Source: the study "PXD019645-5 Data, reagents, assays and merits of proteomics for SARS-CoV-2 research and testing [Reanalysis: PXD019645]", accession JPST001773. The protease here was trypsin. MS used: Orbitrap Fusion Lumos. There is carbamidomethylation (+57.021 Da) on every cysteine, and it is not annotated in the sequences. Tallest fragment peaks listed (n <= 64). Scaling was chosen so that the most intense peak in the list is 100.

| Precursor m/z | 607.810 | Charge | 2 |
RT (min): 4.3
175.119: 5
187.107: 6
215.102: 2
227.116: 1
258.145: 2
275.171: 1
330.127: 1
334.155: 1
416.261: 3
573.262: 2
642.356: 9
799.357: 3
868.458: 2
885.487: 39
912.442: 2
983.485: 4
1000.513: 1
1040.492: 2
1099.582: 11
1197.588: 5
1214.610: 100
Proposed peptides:
- DVDSRPEIQR	0.99
Modifications: none
Chemical formula: C49H83N17O19
Theoretical neutral mass: 1213.6051 Da
Bond coverage: 7 of 9
What each peak is:
175.119  y(1)
416.261  y(3)
642.356  y(5)
885.487  y(7)
1000.513  y(8)
1099.582  y(9)
215.102  b(2)
330.127  b(3)
573.262  b(5)
799.357  b(7)
912.442  b(8)
1040.492  b(9)
868.458  y(7)-NH3
983.485  y(8)-NH3
187.107  a(2)
1214.610  precursor